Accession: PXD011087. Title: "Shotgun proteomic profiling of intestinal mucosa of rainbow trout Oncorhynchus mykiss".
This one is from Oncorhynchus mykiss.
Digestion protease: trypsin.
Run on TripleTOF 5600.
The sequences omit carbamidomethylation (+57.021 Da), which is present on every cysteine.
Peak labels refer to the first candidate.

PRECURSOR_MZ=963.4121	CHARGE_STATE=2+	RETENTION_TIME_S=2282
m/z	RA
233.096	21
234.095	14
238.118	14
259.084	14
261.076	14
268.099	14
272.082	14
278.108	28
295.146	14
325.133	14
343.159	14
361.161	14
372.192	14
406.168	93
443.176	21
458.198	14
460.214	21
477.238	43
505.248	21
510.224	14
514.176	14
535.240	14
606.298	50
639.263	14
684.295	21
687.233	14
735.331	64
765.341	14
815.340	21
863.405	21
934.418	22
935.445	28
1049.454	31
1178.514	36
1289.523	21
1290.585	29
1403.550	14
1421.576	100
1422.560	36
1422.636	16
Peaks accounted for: y12+ at 1421.576, b3+ at 406.168, y6+ at 735.331, y5+ at 606.298, y4+ at 477.238, y10+ at 1178.514, y9+ at 1049.454, y8+ at 934.418, b4+ at 505.248, y11-NH3+ at 1289.523, y4-NH3+ at 460.214, y7+ at 863.405, internal QVD at 343.159, y12-H2O+ at 1403.550
Assignment: YNQVDQEDAQEESGWK (prob. 99%)
Chemical formula: C81H116N22O33
Precursor mass error: +1.1 ppm
Matched intensity: 54%
Bond coverage: 9 of 15
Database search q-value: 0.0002